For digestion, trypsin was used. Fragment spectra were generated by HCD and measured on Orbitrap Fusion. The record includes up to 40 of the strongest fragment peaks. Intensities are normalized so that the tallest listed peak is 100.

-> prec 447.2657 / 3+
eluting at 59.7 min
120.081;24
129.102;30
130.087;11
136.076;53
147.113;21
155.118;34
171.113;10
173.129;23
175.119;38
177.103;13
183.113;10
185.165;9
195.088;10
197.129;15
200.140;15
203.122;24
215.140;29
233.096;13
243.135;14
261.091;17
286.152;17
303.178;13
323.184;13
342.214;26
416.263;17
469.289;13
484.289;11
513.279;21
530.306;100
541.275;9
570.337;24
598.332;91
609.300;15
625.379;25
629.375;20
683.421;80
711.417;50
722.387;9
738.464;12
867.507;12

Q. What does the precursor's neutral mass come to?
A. 1338.775 Da, the result of (m/z minus 1.00728) times 3.

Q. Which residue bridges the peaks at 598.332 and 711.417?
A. Measured gap 113.085 versus residue mass 113.084: a match to leucine or isoleucine (L/I).

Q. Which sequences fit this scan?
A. IVRDNLVNLQR 99%

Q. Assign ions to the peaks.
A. {"530.31": "y4", "598.33": "b5", "683.42": "a6", "711.42": "b6", "175.12": "y1", "570.34": "a5", "513.28": "y4-NH3", "629.38": "y5", "416.26": "y3", "286.15": "y2-NH3", "303.18": "y2", "484.29": "b4", "185.17": "a2"}

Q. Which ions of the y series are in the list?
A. y1, y2, y3, y4 and y5.

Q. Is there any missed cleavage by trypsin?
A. 1; cleavage was missed after R3.